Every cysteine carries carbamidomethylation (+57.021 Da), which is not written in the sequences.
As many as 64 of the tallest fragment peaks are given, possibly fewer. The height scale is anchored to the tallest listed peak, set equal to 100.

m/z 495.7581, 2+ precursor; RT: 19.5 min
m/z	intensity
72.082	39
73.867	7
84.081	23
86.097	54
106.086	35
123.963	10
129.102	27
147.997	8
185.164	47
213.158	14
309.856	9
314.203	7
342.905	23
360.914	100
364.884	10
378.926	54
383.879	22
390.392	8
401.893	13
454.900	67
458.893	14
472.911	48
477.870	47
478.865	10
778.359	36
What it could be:
- VLTNEEASK, probability 90%
Molecular formula: C41H71N11O17
Mass error: -1.3 ppm
Cleavages seen: 2 of 8
Protein: ATP-dependent protease ATPase subunit HslU (hslU, A0ABM5LW89)
Position in protein: 247-255
Peaks accounted for: V immonium (72.08) | K-NH3 immonium (84.08) | L/I immonium (86.10) | y1-H2O (129.10) | a2 (185.16) | b2 (213.16) | b3 (314.20) | y7 (778.36)

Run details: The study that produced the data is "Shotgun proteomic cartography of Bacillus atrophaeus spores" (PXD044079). Sampled organism(s): Bacillus atrophaeus ATCC 9372. Sample conditions: strain: ATCC 9372; material: spores; extract: SDS-PAGE single band, trypsin digest. Proteins were proteolysed with trypsin. Instrument used: Q Exactive HF.